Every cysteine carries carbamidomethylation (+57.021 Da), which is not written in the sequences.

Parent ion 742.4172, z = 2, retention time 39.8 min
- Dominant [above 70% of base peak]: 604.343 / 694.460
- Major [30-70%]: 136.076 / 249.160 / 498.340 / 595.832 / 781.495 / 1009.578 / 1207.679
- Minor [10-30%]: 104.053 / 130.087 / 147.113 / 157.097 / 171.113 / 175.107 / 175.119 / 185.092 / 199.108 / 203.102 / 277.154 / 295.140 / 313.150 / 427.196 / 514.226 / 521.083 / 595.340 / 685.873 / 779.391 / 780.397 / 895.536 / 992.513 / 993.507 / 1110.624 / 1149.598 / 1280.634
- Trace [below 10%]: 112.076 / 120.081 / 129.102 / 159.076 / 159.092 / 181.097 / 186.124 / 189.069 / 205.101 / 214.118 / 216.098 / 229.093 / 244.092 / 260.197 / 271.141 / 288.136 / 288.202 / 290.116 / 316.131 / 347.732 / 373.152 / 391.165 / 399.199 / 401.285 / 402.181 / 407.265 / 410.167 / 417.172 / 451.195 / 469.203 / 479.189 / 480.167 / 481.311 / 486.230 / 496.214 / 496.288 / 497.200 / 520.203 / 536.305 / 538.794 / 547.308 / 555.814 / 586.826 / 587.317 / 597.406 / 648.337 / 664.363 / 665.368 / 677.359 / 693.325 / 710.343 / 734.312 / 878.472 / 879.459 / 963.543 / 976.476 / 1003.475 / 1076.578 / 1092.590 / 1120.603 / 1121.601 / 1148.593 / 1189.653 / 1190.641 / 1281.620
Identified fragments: 175.119 -> y1 | 288.202 -> y2 | 401.285 -> y3 | 498.340 -> y4 | 597.406 -> y5 | 694.460 -> y6 | 347.732 -> y6²⁺ | 781.495 -> y7 | 895.536 -> y8 | 1009.578 -> y9 | 1110.624 -> y10 | 555.814 -> y10²⁺ | 1207.679 -> y11 | 604.343 -> y11²⁺ | 685.873 -> y12²⁺ | 277.154 -> b2 | 481.311 -> y4-NH3 | 496.288 -> y9-H2O²⁺ | 547.308 -> y10-NH3²⁺ | 1190.641 -> y11-NH3 | 595.340 -> y11-H2O²⁺ | 595.832 -> y11-NH3²⁺ | 677.359 -> y12-NH3²⁺ | 249.160 -> a2 | 157.097 -> internal SP-CO | 171.113 -> internal PT-CO | 181.097 -> internal PT-H2O | 185.092 -> internal SP | 199.108 -> internal PT | 216.098 -> internal TN | 229.093 -> internal NN | 295.140 -> internal PTN-H2O | 313.150 -> internal PTN | 407.265 -> internal PVPI | 417.172 -> internal TNNS | 427.196 -> internal PTNN | 514.226 -> internal PTNNS | 136.076 -> immonium Y
Best hit: IYPTNNSPVPIIR (prob. 99%)
Monoisotopic mass: 1482.8195 Da
Error: +0.3 ppm
Share of listed intensity explained: 66%
Backbone bonds with an ion: 12 of 12
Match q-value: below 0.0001
Protein: Lipoprotein (MXAN_4747, Q1D364)
Protein positions: 332-344

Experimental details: Sample species: Myxococcus xanthus DK 1622. Cells lysed in 2% SLS at 95 °C, reduced (TCEP), alkylated (iodoacetamide), acetone precipitated, trypsin digested, C18 desalted; nanoLC C18 120 min gradient on Q Exactive Plus, data-dependent MS/MS, label-free quantification (iBAQ). Sample conditions: strain: DK1622 derivative. Digestion: trypsin.